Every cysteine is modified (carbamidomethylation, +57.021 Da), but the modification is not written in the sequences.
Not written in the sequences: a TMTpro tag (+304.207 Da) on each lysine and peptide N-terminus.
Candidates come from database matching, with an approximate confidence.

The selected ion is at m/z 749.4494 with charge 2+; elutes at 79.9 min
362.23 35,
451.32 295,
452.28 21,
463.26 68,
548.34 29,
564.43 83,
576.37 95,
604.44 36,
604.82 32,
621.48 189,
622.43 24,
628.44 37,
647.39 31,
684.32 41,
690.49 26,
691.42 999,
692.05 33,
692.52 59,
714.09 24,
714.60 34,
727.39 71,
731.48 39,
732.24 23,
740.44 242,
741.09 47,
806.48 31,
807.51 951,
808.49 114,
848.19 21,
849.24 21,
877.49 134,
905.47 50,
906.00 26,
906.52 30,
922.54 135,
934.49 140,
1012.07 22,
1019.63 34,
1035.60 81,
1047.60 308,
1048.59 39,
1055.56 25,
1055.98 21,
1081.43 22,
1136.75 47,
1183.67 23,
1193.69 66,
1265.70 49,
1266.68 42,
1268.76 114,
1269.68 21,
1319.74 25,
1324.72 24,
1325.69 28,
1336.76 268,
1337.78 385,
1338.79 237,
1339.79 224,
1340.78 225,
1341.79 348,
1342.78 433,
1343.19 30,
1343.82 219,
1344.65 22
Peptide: GTLDWGLK
Reliability: 0.99
Theoretical neutral mass: 1496.8848 Da; Error: -0.4 ppm; Share of listed intensity explained: 54%; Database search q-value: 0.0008; Observed mass: 1496.884 Da
Peak labels: 451.32 [y1], 564.43 [y2], 621.48 [y3], 807.51 [y4], 922.54 [y5], 1035.60 [y6], 1136.75 [y7], 362.23 [b1], 463.26 [b2], 576.37 [b3], 691.42 [b4], 877.49 [b5], 934.49 [b6], 1047.60 [b7], 604.44 [y3-NH3], 905.47 [y5-NH3], 548.34 [a3], 1019.63 [a7], 740.44 [precursor-H2O^2], 452.28 [y1 isotope], 622.43 [y3 isotope], 808.49 [y4 isotope], 1048.59 [b7 isotope]

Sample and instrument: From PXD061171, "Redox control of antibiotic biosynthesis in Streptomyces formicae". In terms of species, the sample is from Streptomyces formicae. Peptides were produced with trypsin as the protease. Spectra from Orbitrap Eclipse, fragmentation method CID. Fragment m/z values are accurate only to about 0.5.